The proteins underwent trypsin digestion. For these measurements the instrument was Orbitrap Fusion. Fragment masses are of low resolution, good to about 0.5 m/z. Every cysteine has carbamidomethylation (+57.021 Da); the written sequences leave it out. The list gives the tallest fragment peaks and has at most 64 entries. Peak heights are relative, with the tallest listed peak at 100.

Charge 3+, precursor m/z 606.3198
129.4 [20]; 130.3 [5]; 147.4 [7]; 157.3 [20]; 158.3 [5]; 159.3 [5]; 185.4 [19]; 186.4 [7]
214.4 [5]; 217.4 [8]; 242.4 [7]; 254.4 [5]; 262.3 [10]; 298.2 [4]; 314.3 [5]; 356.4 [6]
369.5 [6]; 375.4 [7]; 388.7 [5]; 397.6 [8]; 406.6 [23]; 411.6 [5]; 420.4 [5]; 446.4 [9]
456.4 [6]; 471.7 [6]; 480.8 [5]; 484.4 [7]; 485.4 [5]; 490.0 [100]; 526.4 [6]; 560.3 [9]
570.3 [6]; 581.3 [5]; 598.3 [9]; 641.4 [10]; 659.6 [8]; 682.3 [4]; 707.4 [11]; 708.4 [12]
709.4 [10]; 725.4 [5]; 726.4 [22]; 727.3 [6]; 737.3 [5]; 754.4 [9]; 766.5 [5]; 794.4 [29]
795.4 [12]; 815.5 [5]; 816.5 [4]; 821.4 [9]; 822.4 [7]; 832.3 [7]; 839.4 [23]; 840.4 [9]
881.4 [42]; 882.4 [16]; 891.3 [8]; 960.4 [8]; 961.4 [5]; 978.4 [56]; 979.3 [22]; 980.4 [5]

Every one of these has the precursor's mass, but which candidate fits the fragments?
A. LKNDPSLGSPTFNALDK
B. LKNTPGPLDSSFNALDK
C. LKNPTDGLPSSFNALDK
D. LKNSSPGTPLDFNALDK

Option C.

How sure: 99%
Assigned peaks:
- 262.3: y2
- 356.4: b3
- 375.4: y3
- 420.4: b8(2+)
- 446.4: y4
- 490.0: y9(2+)
- 560.3: y5
- 641.4: a6
- 707.4: y6
- 708.4: b7-H2O
- 726.4: b7
- 727.3: b7 13C
- 794.4: y7
- 795.4: y7 13C
- 821.4: b8-H2O
- 839.4: b8
- 840.4: b8 13C
- 881.4: y8
- 882.4: y8 13C
- 978.4: y9
- 979.3: y9 13C